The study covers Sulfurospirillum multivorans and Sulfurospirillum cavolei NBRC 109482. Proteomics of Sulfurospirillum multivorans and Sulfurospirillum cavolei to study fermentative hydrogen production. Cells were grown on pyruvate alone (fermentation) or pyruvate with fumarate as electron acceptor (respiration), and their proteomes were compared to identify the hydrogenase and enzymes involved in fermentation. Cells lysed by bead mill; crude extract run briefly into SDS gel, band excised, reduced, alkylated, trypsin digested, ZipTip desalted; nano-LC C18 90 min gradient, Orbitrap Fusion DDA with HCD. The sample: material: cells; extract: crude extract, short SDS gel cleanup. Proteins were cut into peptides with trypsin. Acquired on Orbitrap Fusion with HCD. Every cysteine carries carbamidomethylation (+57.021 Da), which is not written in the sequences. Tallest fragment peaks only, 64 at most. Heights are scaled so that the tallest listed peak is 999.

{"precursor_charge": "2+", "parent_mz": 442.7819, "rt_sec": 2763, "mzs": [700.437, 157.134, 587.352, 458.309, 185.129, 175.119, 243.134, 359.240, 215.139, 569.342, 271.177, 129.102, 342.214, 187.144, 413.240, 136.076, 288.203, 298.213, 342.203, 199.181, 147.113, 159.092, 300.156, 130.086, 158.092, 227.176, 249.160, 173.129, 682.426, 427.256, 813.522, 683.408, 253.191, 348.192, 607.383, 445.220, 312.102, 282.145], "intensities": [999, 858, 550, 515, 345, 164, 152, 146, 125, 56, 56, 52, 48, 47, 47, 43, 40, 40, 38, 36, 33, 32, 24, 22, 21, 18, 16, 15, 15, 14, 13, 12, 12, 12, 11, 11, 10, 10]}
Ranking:
- AILEVAIR (prob. 0.99)
Theoretical neutral mass: 883.5491 Da
From protein: Periplasmic monocarboxylate binding protein of TRAP transport system (SMUL_1915, A0AA86E018)
Protein positions: 257-264
Observed mass: 883.549 Da
Order not shown by the fragments: none
Peak annotations: a2 157.13; y1-NH3 158.09; y1 175.12; b2 185.13; internal IL-CO 199.18; internal LE-CO 215.14; internal IL 227.18; internal LE 243.13; y2-NH3 271.18; internal EVA-H2O 282.15; y2 288.20; b3 298.21; internal EVA 300.16; internal LEV 342.20; y3-NH3 342.21; y3 359.24; internal LEVA 413.24; b4 427.26; y4 458.31; y5-H2O 569.34; y5 587.35; y6-H2O 682.43; y6-NH3 683.41; y6 700.44; y7 813.52